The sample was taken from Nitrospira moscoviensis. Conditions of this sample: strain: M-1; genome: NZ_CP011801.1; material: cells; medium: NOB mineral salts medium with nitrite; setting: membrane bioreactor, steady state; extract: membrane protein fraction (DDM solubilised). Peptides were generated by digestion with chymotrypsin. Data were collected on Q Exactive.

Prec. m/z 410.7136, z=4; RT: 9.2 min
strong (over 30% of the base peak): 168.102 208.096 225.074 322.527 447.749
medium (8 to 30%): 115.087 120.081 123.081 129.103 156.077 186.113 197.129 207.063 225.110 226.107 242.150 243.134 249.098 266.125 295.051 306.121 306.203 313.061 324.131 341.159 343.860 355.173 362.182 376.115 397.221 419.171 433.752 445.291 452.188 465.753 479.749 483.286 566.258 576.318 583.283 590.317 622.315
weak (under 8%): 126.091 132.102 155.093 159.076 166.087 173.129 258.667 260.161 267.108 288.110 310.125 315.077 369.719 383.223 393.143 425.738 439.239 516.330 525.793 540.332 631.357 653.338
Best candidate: RM(+15.99)DKRTPGVGEHQL
Est. probability: 0.90
Mods: oxidation on M2
Monoisotopic mass: 1638.8260 Da
Precursor mass error: -0.4 ppm
Bond coverage: 6 of 13
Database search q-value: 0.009
Observed mass: 1638.825 Da
Marked peaks: b3-64 at 355.173; b8^2 at 479.749; y2-18 at 242.150; y5 at 583.283; b3 at 419.171; y2-17 at 243.134; y5-17 at 566.258; b11^2 at 622.315; y3 at 397.221; y1 at 132.102; y2 at 260.161